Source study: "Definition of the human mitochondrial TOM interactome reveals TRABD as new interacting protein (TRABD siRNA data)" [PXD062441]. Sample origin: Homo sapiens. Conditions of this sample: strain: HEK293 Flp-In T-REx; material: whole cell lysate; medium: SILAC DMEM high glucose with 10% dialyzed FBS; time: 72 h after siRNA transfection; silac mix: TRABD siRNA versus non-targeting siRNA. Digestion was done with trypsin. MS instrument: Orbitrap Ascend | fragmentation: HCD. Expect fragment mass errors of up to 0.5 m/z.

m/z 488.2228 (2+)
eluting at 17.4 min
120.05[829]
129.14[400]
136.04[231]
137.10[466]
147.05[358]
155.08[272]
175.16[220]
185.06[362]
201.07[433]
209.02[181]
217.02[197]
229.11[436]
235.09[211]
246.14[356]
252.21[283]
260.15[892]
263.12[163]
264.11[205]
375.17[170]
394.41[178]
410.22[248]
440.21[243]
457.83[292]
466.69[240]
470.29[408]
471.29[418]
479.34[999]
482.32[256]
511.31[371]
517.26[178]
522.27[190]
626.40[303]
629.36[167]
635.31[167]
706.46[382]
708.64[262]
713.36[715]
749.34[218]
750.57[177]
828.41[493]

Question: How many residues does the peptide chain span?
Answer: Residue count: 9.

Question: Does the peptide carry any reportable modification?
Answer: Yes. Reportable: a heavy SILAC label on R9.

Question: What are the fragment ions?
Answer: 185.06 = y1; 440.21 = y4; 511.31 = y5; 626.40 = y6; 713.36 = y7; 828.41 = y8; 263.12 = b2; 264.11 = y2-H2O; 235.09 = a2; 479.34 = precursor-H2O²⁺

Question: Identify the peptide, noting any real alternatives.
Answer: FDSDAASPR[+10.0083]
Reliability: confident

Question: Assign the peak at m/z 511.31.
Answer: The peak at m/z 511.31 is assigned to y5, which represents the last 5 residues (AASPR), charge 1+.